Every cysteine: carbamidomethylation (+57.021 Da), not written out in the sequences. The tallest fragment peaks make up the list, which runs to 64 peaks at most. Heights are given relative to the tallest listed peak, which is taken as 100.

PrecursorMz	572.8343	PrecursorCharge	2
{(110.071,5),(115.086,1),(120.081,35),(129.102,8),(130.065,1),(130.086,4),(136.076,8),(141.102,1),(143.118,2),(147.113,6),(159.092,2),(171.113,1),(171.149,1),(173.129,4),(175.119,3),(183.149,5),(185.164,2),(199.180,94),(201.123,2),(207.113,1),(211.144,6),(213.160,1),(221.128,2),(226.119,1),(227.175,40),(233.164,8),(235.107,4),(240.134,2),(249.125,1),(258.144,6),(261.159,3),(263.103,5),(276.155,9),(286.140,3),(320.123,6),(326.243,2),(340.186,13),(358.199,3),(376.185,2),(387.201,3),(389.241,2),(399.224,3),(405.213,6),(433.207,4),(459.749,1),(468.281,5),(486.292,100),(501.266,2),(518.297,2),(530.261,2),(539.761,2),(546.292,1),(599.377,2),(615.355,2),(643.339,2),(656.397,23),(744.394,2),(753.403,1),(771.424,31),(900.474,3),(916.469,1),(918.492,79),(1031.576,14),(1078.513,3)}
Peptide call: ILFDGIPLEK
Confidence in the match: secure
Formula: C55H89N11O15 | Explained intensity: 88% | Stretches of unproven order: none
Peak annotations: 120.081 (imm F), 129.102 (y1-H2O), 130.086 (y1-NH3), 143.118 (int. GI-CO), 147.113 (y1), 171.113 (int. GI), 183.149 (int. IP-CO), 199.180 (a2), 211.144 (int. IP), 227.175 (b2), 233.164 (int. LF-CO), 235.107 (int. FD-CO), 258.144 (y2-H2O), 261.159 (int. LF), 263.103 (int. FD), 276.155 (y2), 286.140 (int. DGI), 320.123 (int. FDG), 340.186 (int. PLE), 376.185 (int. LFD), 389.241 (y3), 433.207 (int. LFDG), 459.749 (y8^2), 468.281 (y4-H2O), 486.292 (y4), 518.297 (a5), 546.292 (b5), 599.377 (y5), 656.397 (y6), 771.424 (y7), 900.474 (y8-H2O), 918.492 (y8), 1031.576 (y9)

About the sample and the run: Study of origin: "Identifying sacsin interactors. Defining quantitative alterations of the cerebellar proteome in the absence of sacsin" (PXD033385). The study covers Homo sapiens and Mus musculus. Sample details: strain: C57BL/6; material: cerebellum; genotype: Sacs knockout; extract: whole tissue lysate (8 M urea); method: Orbitrap Exploris 480. The digest was prepared with trypsin. Fragmentation method: HCD.